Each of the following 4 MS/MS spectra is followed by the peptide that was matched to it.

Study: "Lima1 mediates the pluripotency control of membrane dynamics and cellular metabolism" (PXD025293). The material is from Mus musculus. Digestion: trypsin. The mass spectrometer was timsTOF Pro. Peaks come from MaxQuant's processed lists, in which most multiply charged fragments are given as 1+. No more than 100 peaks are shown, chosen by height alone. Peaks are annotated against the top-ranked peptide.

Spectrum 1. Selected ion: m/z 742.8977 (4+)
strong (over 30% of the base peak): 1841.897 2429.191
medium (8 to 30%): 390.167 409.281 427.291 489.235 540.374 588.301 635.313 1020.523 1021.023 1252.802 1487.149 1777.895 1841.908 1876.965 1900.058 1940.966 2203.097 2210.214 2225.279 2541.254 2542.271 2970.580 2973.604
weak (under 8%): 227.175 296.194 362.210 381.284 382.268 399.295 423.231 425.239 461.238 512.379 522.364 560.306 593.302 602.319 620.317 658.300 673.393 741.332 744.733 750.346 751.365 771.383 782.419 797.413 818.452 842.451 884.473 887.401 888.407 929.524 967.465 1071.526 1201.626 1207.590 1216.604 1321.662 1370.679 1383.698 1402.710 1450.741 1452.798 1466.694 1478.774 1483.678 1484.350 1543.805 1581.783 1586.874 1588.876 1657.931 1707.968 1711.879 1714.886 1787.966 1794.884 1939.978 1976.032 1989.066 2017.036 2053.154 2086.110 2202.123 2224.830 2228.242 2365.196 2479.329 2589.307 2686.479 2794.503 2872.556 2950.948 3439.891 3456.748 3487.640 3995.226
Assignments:
227.175,b2
296.194,b3-H2O
390.167,int(PEY)
399.295,a4
409.281,b4-H2O
423.231,y3
427.291,b4
489.235,int(PEYV)
512.379,a5
522.364,b5-H2O
540.374,b5
588.301,int(PEYVV)
635.313,y5
658.300,int(PYM(ox)IH)
750.346,y6
771.383,int(PYM(ox)IHL)
887.401,y7
888.407,y7 13C
929.524,b8
1020.523,y17^2
1021.023,y17^2 13C
1071.526,y9
1321.662,y11
1581.783,y13
1777.895,y15-CH4SO
1841.897,y15
1876.965,y16-CH4SO
1940.966,y16
1976.032,y17-CH4SO
2203.097,y18
2365.196,y20-CH4SO
2429.191,y20
Interpretation: LLSLLPEYVVPYM(ox)IHLLAHDPDFTR
How sure: almost certain, 99%
Intensity explained: 58%; Bond coverage: 14 of 24; Source protein: Sister chromatid cohesion protein PDS5 homolog A (Pds5a, Q6A026)

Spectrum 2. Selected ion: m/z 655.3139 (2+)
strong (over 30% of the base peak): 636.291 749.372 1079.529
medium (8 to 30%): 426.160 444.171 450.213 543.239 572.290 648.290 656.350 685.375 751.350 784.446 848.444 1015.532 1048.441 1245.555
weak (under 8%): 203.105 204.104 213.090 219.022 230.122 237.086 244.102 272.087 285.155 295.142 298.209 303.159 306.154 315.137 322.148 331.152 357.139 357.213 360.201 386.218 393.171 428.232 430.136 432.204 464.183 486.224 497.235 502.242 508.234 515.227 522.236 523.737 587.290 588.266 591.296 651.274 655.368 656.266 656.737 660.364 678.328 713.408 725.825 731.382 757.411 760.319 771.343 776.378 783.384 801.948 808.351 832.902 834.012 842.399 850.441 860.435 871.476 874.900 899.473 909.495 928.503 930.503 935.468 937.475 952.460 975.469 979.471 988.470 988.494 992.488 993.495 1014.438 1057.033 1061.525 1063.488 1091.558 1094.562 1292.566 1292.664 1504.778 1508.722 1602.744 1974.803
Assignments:
203.105,a2
213.090,b2-H2O
322.148,y2
357.139,b4-H2O
357.213,int(GSVL)
444.171,b5-H2O
450.213,y3
543.239,b6-H2O
572.290,y4-CH4SO
636.291,y4
685.375,y5-CH4SO
749.372,y5
784.446,y6-CH4SO
842.399,b8-H2O
848.444,y6
871.476,y7-CH4SO
935.468,y7
975.469,y8-NH3
988.470,b9
992.488,y8
993.495,y8 13C
1015.532,y9-CH4SO
1061.525,y9-H2O
1079.529,y9
Interpretation: ETSGSVLWQM(ox)R
How sure: almost certain, 99%
Intensity explained: 55%; Bond coverage: 8 of 10; Source protein: Integrator complex subunit 2 (Ints2, Q80UK8)

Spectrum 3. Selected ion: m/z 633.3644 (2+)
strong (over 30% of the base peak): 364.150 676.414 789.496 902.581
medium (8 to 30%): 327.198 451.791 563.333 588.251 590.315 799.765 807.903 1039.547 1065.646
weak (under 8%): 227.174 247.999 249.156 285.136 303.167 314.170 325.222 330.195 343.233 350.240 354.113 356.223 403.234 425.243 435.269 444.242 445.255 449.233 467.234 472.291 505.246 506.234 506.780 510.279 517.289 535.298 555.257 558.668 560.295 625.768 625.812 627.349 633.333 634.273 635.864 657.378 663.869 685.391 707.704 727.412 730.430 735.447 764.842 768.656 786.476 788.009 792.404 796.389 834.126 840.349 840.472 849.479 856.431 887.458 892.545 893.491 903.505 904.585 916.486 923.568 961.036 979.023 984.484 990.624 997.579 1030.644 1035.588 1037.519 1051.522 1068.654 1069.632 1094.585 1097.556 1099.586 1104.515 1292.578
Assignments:
227.174,int(LL)
330.195,y5-NH3^2
364.150,b3
435.269,y3
451.791,y7^2
563.333,y4
590.315,b5
676.414,y5
685.391,b6-H2O
789.496,y6
902.581,y7
1065.646,y8
Interpretation: EAYLLLQLFR
How sure: almost certain, 99%
Intensity explained: 47%; Bond coverage: 6 of 9; Source protein: IQ motif containing GTPase activating protein 3 (Iqgap3, F8VQ29)

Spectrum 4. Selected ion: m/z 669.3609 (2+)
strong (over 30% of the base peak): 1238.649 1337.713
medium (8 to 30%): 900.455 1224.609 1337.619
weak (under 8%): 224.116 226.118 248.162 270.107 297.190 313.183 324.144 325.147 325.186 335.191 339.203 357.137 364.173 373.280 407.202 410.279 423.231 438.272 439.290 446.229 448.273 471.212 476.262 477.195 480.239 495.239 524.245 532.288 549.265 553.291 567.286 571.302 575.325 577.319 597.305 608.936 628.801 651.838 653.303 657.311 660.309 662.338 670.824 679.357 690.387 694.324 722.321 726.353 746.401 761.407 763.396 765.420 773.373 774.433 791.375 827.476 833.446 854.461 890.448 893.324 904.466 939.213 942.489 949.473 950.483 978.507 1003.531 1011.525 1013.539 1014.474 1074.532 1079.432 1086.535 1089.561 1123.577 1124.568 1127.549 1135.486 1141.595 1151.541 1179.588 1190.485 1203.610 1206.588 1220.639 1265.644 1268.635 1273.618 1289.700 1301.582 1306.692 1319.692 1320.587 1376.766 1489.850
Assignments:
248.162,y2
297.190,a3
325.186,b3
335.191,y3
339.203,int(PQI)
438.272,b4
448.273,y4
476.262,int(PQIH)
571.302,y9^2
575.325,b5
577.319,y5
662.338,int(PQIHW)
761.407,b6
763.396,y6
791.375,int(PQIHWE)
890.448,b7
900.455,y7
1003.531,b8
1013.539,y8
1123.577,y9-H2O
1141.595,y9
1220.639,y10-H2O
1238.649,y10
1337.713,p
Interpretation: VPQIHWELSTK
How sure: almost certain, 99%
Intensity explained: 62%; Bond coverage: 9 of 10; Source protein: AarF domain-containing protein kinase 1 (Adck1, Q9D0L4)